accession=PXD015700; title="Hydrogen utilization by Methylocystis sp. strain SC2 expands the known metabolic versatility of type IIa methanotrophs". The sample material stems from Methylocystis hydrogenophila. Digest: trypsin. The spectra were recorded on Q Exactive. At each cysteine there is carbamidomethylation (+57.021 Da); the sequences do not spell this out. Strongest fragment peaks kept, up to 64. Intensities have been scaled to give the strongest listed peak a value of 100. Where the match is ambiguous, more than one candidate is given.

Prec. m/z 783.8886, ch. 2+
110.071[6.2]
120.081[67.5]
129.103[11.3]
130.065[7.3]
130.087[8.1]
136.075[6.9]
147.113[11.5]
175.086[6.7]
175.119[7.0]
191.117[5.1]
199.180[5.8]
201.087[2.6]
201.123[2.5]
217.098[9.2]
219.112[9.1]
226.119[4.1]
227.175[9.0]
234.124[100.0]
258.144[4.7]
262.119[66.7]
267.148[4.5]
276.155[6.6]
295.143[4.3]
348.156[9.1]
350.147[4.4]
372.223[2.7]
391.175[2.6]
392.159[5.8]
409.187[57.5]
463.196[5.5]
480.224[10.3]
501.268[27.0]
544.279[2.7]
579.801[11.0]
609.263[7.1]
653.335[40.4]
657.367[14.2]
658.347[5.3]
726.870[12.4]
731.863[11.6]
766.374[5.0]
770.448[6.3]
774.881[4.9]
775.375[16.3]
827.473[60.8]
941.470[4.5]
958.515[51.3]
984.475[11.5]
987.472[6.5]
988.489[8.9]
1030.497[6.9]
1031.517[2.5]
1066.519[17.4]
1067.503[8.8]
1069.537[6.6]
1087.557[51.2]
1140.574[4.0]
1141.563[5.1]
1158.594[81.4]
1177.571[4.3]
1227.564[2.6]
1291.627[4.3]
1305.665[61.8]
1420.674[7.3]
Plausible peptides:
1. NFFAEMGVR[Methyl]PQEK, 0.35
2. another sequence or form, 0.65
Measured neutral mass: 1565.763 Da
Annotated peaks: imm F 120.081 | y1-H2O+ 129.103 | y1-NH3+ 130.087 | y1+ 147.113 | int(FA-CO) 191.117 | int(AE) 201.087 | int(FA) 219.112 | int(PQ) 226.119 | a2+ 234.124 | y2-H2O+ 258.144 | b2+ 262.119 | int(FF-CO) 267.148 | y2+ 276.155 | int(FF) 295.143 | int(FAE) 348.156 | b3-H2O+ 391.175 | b3-NH3+ 392.159 | b3+ 409.187 | b4-NH3+ 463.196 | b4+ 480.224 | y4+ 501.268 | y9++ 544.279 | y10++ 579.801 | b5+ 609.263 | y11++ 653.335 | y12++ 726.870 | y6+ 770.448 | p-H2O++ 774.881 | p-NH3++ 775.375 | y7+ 827.473 | y8+ 958.515 | b9+ 1066.519 | y9-H2O+ 1069.537 | y9+ 1087.557 | y10-H2O+ 1140.574 | y10-NH3+ 1141.563 | y10+ 1158.594 | b11+ 1291.627 | y11+ 1305.665 | b12+ 1420.674